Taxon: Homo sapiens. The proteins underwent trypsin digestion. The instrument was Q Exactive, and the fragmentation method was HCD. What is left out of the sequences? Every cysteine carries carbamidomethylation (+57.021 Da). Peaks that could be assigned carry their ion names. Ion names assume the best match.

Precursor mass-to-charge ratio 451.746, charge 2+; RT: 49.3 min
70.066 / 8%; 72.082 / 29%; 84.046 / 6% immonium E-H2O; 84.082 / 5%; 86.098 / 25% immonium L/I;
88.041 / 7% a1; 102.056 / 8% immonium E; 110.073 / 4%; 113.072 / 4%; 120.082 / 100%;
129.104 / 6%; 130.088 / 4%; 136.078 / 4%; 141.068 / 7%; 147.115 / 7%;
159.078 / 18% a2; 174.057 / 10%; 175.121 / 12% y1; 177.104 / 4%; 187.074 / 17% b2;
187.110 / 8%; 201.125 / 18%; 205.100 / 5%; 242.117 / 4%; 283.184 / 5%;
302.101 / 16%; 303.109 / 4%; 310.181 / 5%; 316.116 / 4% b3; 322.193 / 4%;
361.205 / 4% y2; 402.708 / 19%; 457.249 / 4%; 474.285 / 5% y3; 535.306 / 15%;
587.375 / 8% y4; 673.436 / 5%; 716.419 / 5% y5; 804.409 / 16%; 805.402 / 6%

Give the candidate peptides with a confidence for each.
#1 DAELLWR | 0.99

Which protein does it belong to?
Regulator of microtubule dynamics protein 1 (RMDN1, Q96DB5), residues 114 to 120.

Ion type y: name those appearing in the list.
y1, y2, y3, y4 and y5.

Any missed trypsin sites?
The peptide contains none.

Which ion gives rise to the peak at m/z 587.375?
m/z 587.375, ion y4, the last 4 residues (LLWR), charge 1+.